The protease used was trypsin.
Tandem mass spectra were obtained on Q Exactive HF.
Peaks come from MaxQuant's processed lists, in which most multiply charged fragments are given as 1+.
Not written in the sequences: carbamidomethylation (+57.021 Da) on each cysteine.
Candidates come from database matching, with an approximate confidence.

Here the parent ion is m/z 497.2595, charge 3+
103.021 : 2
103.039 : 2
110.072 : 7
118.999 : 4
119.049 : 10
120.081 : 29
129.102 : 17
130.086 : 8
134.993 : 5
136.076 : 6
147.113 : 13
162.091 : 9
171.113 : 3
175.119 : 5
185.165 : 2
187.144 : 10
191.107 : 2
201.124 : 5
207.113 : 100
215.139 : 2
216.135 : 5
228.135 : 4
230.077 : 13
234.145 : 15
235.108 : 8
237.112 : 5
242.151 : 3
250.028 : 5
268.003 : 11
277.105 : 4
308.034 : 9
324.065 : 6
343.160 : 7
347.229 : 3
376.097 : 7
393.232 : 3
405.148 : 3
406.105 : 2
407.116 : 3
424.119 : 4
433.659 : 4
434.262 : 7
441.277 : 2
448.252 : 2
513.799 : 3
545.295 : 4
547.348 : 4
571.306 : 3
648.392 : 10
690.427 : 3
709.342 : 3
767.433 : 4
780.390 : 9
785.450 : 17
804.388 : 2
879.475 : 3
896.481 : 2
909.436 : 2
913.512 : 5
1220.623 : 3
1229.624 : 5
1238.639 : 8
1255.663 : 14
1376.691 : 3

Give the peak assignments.
147.113  y1
234.145  y2
347.229  y3
434.262  y4
547.348  y5
648.392  y6
785.450  y7
393.232  y7^2
913.512  y8
513.799  y9^2
1255.663  y11
235.108  b2
129.102  y1-H2O
130.086  y1-NH3
216.135  y2-H2O
767.433  y7-H2O
896.481  y8-NH3
448.252  y8-H2O^2
207.113  a2
187.144  int TL-CO
201.124  int LS
215.139  int TL
230.077  int ND
242.151  int LQ
343.160  int NDL
110.072  imm H
120.081  imm F

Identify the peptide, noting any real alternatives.
SFNDLQHTLSLSK
Chance of being right: 99%
Other candidates: none

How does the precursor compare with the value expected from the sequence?
The calculated m/z is 497.2597, so the error is -0.4 ppm.

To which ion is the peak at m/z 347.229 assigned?
At m/z 347.229 the ion is y3, which denotes the last 3 residues (LSK), charge 1+.

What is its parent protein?
Vacuole transporter chaperone complex subunit 5 (VTC5, P38966, Saccharomyces cerevisiae), residues 327 to 339.

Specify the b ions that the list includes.
b2.